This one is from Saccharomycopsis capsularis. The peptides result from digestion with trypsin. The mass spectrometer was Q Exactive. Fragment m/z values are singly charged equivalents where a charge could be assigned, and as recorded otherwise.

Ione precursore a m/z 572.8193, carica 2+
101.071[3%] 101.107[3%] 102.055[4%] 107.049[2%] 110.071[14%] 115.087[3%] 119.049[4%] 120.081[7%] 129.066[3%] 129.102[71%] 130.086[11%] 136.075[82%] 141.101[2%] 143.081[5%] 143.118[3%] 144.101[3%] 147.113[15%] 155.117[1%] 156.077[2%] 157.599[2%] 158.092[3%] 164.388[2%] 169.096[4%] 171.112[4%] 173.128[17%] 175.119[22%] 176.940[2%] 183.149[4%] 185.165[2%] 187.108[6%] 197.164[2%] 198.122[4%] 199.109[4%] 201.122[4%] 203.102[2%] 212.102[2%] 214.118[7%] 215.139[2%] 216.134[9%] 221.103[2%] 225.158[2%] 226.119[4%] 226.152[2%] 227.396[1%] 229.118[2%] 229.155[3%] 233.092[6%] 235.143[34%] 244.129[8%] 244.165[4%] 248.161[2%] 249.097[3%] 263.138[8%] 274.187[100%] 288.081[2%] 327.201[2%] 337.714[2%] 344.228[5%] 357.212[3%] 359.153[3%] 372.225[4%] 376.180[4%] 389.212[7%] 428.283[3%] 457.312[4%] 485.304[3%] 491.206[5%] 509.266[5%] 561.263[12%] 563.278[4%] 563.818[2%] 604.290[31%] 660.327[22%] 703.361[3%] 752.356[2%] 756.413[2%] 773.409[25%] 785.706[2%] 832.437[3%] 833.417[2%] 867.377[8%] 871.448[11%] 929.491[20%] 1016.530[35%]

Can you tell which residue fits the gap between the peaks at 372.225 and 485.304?
Measured gap 113.079 versus residue mass 113.084: a match to leucine or isoleucine (L/I).

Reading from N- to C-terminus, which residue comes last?
R = arginine.

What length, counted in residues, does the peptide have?
It has 11 residues.

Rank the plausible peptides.
1. KSGVIVGDDVR	0.99

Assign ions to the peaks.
{"274.187": "y2", "1016.530": "y10", "773.409": "y7", "660.327": "y6", "175.119": "y1", "929.491": "y9", "561.263": "y5", "871.448": "b9", "216.134": "b2", "244.129": "internal SGV", "389.212": "y3", "344.228": "a4", "226.119": "internal SGV-H2O", "457.312": "a5", "198.122": "b2-H2O", "199.109": "b2-NH3", "372.225": "b4", "485.304": "b5", "158.092": "y1-NH3", "357.212": "internal SGVI", "101.107": "a1", "563.818": "parent-H2O++", "288.081": "internal GDD", "756.413": "b8"}

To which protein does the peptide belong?
Fructose-bisphosphate aldolase (DASC09_045880, A0AAV5QQR6, Saccharomycopsis crataegensis), residues 10 to 20.